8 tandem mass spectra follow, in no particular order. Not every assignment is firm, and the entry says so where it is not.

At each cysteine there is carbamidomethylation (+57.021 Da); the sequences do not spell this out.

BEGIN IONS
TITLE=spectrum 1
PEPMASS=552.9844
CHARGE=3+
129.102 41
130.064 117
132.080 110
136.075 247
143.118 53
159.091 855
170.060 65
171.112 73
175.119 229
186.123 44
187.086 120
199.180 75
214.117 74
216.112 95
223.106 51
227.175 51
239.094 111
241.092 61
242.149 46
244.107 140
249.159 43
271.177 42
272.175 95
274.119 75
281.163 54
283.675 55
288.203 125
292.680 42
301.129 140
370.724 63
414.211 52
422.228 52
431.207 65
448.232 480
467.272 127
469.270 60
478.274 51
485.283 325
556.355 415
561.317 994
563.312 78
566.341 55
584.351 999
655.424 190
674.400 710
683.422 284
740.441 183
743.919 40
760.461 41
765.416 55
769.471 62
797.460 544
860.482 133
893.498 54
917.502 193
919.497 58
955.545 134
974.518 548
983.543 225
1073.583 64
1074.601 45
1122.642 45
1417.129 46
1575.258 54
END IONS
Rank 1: RAVASVVGGWLLCLR
Probability: 99%
PTMs: only the fixed ones | Calculated mass: 1655.9294 Da | Bonds covered: 10 of 14
Interpreted peaks:
- int. AV-CO, 143.118
- W immonium, 159.091
- int. AV, 171.112
- y1, 175.119
- int. LL-CO, 199.180
- int. VGG, 214.117
- int. GW-CO, 216.112
- int. LL, 227.175
- int. AVA, 242.149
- int. GW, 244.107
- y2-NH3, 271.177
- int. LC, 274.119
- y4++, 281.163
- b6-H2O++, 283.675
- y2, 288.203
- b6++, 292.680
- int. GGW, 301.129
- b8++, 370.724
- int. GGWL, 414.211
- y6-NH3++, 422.228
- y3-NH3, 431.207
- y3, 448.232
- b5-H2O, 467.272
- b5, 485.283
- a6, 556.355
- y4, 561.317
- b6-H2O, 566.341
- b6, 584.351
- a7, 655.424
- y5, 674.400
- b7, 683.422
- b8, 740.441
- a9, 769.471
- b9, 797.460
- y6, 860.482
- y7, 917.502
- a10, 955.545
- y8, 974.518
- b10, 983.543
- y9, 1073.583
- y9 13C, 1074.601

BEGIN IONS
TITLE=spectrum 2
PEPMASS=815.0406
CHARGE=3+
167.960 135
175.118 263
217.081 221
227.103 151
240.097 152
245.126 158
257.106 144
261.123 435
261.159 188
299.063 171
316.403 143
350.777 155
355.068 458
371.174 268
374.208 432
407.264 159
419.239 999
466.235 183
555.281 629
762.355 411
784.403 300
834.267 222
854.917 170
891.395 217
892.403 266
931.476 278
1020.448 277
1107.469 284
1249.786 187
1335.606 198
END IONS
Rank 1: unassigned

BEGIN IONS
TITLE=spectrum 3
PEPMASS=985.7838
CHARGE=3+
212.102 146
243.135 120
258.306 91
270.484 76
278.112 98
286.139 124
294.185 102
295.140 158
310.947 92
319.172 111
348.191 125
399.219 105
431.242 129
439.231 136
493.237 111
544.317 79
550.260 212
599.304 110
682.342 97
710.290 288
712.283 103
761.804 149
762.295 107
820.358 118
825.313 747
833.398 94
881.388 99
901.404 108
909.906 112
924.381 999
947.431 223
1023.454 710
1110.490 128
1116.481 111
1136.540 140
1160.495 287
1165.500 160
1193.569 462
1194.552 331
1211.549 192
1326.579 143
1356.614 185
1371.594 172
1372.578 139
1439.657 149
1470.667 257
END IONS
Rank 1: VGELEATDTEDPNLNYGLVVDCGSSGSR as its M+1 isotope
Probability: 99%
PTMs: only the fixed ones | Calculated mass: 2953.3247 Da | Bonds covered: 16 of 27
Interpreted peaks:
- int. PN, 212.102
- int. EL, 243.135
- int. NY, 278.112
- b3, 286.139
- y3, 319.172
- b4, 399.219
- int. PNLN, 439.231
- y5, 493.237
- y6, 550.260
- b6, 599.304
- b7-H2O, 682.342
- y7, 710.290
- y8, 825.313
- y9, 924.381
- y10, 1023.454
- y11, 1136.540
- b11, 1160.495
- y12, 1193.569
- y25-NH3++, 1326.579
- y13, 1356.614
- b13, 1371.594
- b13 13C, 1372.578
- y14, 1470.667

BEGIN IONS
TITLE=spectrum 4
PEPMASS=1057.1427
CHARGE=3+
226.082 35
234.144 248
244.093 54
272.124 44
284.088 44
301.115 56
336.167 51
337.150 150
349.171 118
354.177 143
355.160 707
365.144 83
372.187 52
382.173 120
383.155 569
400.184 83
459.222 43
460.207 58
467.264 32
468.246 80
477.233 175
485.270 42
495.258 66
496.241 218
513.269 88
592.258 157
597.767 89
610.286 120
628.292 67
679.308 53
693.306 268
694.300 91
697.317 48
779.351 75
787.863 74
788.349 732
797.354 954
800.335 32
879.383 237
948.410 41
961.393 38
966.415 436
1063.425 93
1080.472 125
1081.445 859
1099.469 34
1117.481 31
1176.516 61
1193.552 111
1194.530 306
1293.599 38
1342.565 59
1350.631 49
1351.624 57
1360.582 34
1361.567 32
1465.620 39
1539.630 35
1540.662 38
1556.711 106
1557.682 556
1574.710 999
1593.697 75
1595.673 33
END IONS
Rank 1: no reliable match

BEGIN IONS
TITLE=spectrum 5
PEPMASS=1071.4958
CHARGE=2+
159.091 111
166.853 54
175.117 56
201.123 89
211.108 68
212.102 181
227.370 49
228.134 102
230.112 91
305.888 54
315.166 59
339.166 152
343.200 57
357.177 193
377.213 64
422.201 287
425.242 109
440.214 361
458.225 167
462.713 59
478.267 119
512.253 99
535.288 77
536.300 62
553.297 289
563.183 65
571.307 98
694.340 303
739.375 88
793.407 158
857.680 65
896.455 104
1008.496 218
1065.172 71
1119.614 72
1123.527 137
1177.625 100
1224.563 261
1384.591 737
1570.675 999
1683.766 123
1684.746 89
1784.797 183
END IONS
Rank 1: EVQTLWCTDSQVSETTTR as its M+1 isotope
Probability: 99%
PTMs: only the fixed ones | Calculated mass: 2139.9743 Da | Bonds covered: 12 of 17
Interpreted peaks:
- W immonium, 159.091
- y1, 175.117
- a2, 201.123
- b2-H2O, 211.108
- int. QT-H2O, 212.102
- int. VQ, 228.134
- int. QT, 230.112
- int. SQV, 315.166
- b3-H2O, 339.166
- int. QTL, 343.200
- b3, 357.177
- y3, 377.213
- b4-H2O, 440.214
- b4, 458.225
- y4, 478.267
- b5-H2O, 553.297
- int. WCTD, 563.183
- b5, 571.307
- y6, 694.340
- b6-H2O, 739.375
- y7, 793.407
- y9, 1008.496
- y10, 1123.527
- y11, 1224.563
- y12, 1384.591
- y13, 1570.675
- y14, 1683.766
- y14 13C, 1684.746
- y15, 1784.797

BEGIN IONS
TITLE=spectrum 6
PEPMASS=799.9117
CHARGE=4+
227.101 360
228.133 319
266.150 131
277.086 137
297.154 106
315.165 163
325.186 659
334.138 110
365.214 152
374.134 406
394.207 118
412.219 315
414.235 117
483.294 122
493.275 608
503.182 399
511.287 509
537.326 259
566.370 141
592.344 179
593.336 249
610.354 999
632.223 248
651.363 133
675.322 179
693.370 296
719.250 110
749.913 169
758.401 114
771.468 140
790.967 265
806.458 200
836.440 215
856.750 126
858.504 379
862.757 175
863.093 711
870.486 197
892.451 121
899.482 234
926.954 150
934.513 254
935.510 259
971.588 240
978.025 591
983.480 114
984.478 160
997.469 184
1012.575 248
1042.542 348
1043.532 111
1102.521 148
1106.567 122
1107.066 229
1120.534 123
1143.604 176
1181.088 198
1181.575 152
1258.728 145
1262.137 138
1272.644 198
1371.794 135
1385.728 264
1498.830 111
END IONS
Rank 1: PVQSVVPEM[Oxidation]EESGAQLLLEMLTFNPHKR as its M+1 isotope
Probability: 99%
PTMs: oxidation on M9 | Calculated mass: 3194.6104 Da | Bonds covered: 19 of 27
Interpreted peaks:
- int. PE, 227.101
- int. VQ, 228.133
- int. EM[Oxidation], 277.086
- int. VQS-H2O, 297.154
- int. VQS, 315.165
- b3, 325.186
- int. PEM[Oxidation], 374.134
- b4-H2O, 394.207
- b4, 412.219
- int. VQSV, 414.235
- a5, 483.294
- b5-H2O, 493.275
- int. PEM[Oxidation]E, 503.182
- b5, 511.287
- y4, 537.326
- b6-H2O, 592.344
- b6-NH3, 593.336
- b6, 610.354
- int. PEM[Oxidation]EE, 632.223
- y5, 651.363
- y11++, 693.370
- int. PEM[Oxidation]EES, 719.250
- y12++, 749.913
- y13++, 806.458
- b8, 836.440
- y22+++, 862.757
- y22+++ 13C, 863.093
- y14++, 870.486
- y7, 899.482
- y16++, 934.513
- y17++, 978.025
- b9, 983.480
- b9 13C, 984.478
- y8, 1012.575
- y18++, 1042.542
- y19++, 1107.066
- y9, 1143.604
- y10, 1272.644
- y11, 1385.728
- y12, 1498.830

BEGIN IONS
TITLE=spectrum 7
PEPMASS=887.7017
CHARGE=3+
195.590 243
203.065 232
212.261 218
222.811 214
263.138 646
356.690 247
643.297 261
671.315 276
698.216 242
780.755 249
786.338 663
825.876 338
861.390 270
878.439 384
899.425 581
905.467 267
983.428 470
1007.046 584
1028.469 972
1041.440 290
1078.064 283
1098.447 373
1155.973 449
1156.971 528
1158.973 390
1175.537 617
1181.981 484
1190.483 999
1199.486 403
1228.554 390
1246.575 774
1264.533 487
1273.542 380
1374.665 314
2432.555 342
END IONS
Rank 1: EREQQDLEFAKEM[Oxidation]AEDDDDSFP as its M+1 isotope
Probability: 99%
PTMs: oxidation on M13 | Calculated mass: 2659.0868 Da | Bonds covered: 13 of 21
Interpreted peaks:
- int. DS, 203.065
- y2, 263.138
- b5, 671.315
- b6, 786.338
- b13++, 825.876
- b14++, 861.390
- b7, 899.425
- b16++, 983.428
- b8, 1028.469
- b18++, 1098.447
- b19++, 1155.973
- b9, 1175.537
- b20-H2O++, 1190.483
- b20++, 1199.486
- b10-H2O, 1228.554
- b10, 1246.575
- b11, 1374.665

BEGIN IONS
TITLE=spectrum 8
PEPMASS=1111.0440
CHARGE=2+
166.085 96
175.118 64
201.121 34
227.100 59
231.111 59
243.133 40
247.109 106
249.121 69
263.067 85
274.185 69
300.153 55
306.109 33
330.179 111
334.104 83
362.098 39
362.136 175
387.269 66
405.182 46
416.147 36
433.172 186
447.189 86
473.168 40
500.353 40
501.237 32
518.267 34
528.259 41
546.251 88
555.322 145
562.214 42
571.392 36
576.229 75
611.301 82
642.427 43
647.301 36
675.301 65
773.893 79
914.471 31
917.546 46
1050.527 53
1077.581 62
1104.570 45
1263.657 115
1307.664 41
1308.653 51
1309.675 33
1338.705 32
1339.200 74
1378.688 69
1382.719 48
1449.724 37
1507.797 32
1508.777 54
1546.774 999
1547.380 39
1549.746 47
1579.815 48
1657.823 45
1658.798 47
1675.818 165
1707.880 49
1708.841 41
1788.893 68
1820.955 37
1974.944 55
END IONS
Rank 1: VM[Oxidation]DALEPADWCQFAALIVR
Probability: 99%
PTMs: oxidation on M2 | Calculated mass: 2220.0707 Da | Bonds covered: 16 of 18
Interpreted peaks:
- y1, 175.118
- int. EP, 227.100
- int. LE, 243.133
- b2, 247.109
- int. M[Oxidation]D, 263.067
- y2, 274.185
- int. DAL, 300.153
- int. M[Oxidation]DA, 334.104
- b3, 362.136
- y3, 387.269
- a4, 405.182
- b4, 433.172
- int. M[Oxidation]DAL, 447.189
- y4, 500.353
- a5, 518.267
- b5, 546.251
- y5, 571.392
- b6-CH4SO, 611.301
- y6, 642.427
- a6, 647.301
- b6, 675.301
- y13++, 773.893
- y8, 917.546
- y9, 1077.581
- y10, 1263.657
- y11, 1378.688
- y12, 1449.724
- y13, 1546.774
- y14-H2O, 1657.823
- y14-NH3, 1658.798
- y14, 1675.818
- y15, 1788.893
- y17, 1974.944

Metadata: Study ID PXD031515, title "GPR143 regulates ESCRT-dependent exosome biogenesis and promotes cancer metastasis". Sample: Homo sapiens. Acquisition was done on Q Exactive.